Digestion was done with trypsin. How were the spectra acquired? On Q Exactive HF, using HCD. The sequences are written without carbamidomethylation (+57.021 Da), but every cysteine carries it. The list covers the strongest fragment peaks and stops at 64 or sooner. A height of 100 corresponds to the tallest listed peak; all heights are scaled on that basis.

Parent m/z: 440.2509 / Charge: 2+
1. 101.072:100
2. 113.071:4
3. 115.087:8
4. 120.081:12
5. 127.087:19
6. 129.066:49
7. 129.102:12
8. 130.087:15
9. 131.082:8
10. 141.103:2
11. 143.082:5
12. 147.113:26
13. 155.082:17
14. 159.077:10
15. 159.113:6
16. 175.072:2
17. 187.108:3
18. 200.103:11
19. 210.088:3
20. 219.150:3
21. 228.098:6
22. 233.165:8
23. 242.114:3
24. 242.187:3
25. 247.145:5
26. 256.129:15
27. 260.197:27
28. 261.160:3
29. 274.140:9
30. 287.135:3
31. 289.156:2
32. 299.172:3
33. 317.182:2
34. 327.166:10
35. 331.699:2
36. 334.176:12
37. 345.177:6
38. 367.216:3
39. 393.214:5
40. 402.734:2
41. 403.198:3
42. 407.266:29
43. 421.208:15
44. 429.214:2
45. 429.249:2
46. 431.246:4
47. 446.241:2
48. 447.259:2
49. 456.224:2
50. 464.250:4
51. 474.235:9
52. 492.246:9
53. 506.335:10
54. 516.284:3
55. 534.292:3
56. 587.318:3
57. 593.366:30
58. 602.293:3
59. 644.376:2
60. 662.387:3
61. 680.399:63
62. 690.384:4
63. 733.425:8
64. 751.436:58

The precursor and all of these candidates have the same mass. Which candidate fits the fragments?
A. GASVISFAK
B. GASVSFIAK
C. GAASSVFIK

C

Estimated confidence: near certain
Assignments: 101.072 [a2]; 115.087 [int(AA-CO)]; 120.081 [immonium F]; 129.066 [b2]; 129.102 [y1-H2O]; 130.087 [y1-NH3]; 131.082 [int(AS-CO)]; 143.082 [int(AA)]; 147.113 [y1]; 159.077 [int(AS)]; 159.113 [int(SV-CO)]; 175.072 [int(SS)]; 187.108 [int(SV)]; 200.103 [b3]; 219.150 [int(VF-CO)]; 233.165 [int(FI-CO)]; 242.187 [y2-H2O]; 247.145 [int(VF)]; 256.129 [int(SSV-H2O)]; 260.197 [y2]; 261.160 [int(FI)]; 274.140 [int(SSV)]; 287.135 [b4]; 331.699 [y6-H2O++]; 334.176 [int(SVF)]; 345.177 [int(ASSV)]; 367.216 [y7-H2O++]; 402.734 [y8-H2O++]; 407.266 [y3]; 421.208 [int(SSVF)]; 431.246 [precursor-H2O++]; 447.259 [int(SVFI)]; 506.335 [y4]; 593.366 [y5]; 602.293 [b7-H2O]; 662.387 [y6-H2O]; 680.399 [y6]; 733.425 [y7-H2O]; 751.436 [y7]